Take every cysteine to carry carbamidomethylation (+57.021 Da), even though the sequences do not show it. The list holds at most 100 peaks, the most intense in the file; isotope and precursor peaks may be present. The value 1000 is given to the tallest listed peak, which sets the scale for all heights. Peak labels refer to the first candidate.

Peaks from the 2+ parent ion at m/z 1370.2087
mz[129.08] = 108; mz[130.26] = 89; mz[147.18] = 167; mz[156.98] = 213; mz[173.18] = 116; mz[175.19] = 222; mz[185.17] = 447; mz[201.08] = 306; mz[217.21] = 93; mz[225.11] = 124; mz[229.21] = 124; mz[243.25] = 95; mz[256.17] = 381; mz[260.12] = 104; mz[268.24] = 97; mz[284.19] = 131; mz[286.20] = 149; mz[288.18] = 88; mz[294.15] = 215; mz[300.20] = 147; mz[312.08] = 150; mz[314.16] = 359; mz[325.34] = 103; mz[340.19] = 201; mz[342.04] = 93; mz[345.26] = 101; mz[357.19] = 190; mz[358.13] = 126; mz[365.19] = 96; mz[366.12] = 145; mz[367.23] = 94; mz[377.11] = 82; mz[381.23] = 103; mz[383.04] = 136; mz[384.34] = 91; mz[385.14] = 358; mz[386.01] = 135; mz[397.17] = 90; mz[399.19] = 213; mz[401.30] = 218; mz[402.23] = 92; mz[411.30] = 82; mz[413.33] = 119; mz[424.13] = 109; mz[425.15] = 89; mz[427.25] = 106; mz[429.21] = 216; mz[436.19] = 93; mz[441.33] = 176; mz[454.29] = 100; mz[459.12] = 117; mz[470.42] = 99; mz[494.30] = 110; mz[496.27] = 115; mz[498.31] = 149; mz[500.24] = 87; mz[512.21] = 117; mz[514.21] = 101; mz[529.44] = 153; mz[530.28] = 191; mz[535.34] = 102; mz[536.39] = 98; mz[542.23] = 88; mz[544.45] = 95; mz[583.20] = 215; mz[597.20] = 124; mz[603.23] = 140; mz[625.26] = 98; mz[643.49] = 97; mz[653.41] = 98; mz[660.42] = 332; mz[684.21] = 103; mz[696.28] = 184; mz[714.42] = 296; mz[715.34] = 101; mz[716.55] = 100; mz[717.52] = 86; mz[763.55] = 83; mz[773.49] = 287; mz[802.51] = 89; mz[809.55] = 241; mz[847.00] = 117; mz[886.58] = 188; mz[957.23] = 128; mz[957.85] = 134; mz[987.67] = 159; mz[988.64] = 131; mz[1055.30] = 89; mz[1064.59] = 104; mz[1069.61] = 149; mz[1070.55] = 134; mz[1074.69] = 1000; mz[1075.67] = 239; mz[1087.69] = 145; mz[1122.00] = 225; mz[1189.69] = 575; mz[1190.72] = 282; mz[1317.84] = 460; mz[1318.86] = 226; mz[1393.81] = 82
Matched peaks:
y1 +R 175.19
y2 +L 288.18
y3 +L 401.30
y4 +Q 529.44
y5 +M 660.42
y6 +I 773.49
y7 +L 886.58
y8 +T 987.67
y9 +S 1074.69
y10 +D 1189.69
y11 +K 1317.84
y16 2+ 957.23
b2 +AI 185.17
b3 +A 256.17
b4 +E 385.14
b5 +L 498.31
b7 +DT 714.42
y3-NH3 384.34
b8-H2O 809.55
a4 357.19
a5 470.42
b7 isotope 715.34
y9 isotope 1075.67
y10 isotope 1190.72
y11 isotope 1318.86
Top hit: AIAELDTLSEESYKDSTLIMQLLR (prob. 0.99)
Modifications: none | Molecular formula: C119H199N29O42S | Theoretical neutral mass: 2738.4048 Da | Mass error: -0.7 ppm | Matched intensity: 42% | Cleavages seen: 17 of 23 | Order not shown by the fragments: A1-I2, D6-T7, S9-Y13

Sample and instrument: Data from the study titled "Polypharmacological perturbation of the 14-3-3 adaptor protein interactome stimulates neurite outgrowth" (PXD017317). The sample analysed here came from Rattus norvegicus. Recorded for this sample: material: cortical neuron lysate; time: 7 days in vitro; extract: GST-14-3-3 epsilon pull-down. The proteins were cleaved with trypsin. MS used: Orbitrap Fusion. Fragment masses are of low resolution, good to about 0.5 m/z.